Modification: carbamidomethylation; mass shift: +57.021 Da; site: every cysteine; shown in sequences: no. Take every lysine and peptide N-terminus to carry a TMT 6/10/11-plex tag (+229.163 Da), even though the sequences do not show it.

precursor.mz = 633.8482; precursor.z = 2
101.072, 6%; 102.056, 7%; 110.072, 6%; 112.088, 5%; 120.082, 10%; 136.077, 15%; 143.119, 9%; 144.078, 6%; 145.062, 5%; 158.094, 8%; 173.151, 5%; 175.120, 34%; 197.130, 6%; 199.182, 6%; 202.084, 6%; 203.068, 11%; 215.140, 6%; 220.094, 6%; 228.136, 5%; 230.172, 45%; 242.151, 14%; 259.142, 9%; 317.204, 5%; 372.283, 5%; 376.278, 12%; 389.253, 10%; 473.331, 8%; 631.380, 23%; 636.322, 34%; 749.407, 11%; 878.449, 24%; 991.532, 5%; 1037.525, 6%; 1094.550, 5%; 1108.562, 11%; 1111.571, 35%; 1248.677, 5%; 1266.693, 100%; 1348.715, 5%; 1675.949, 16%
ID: SGFDLELTR (near certain, 99%)
PTMs: only the fixed ones
Formula: C53[13C]4H92N13[15N]O18
Calculated mass: 1265.6819 Da
Precursor error: -0.0 ppm
Backbone bonds with an ion: 6 of 8
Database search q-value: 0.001
Source protein: Imidazole glycerol phosphate synthase subunit HisF (hisF, Q0K693)
Protein positions: 185-193
Order taken from the database: G2-D4
Interpreted peaks:
ion	m/z
y1	175.120
y3	389.253
y5	631.380
b1	317.204
b4	636.322
b5	749.407
b6	878.449
b7	991.532
y1-NH3	158.094
y2-NH3	259.142
parent	1266.693
immonium E	102.056
immonium R-NH3	112.088
immonium F	120.082
cleaved tag	230.172

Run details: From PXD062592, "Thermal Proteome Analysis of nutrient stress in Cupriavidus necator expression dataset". The specimen is from Cupriavidus necator H16. Recorded for this sample: strain: H16; material: cells. Digestion protease: trypsin. Source instrument: Q Exactive. The peak lists were processed by MaxQuant, which moves fragments of known charge to their 1+ m/z.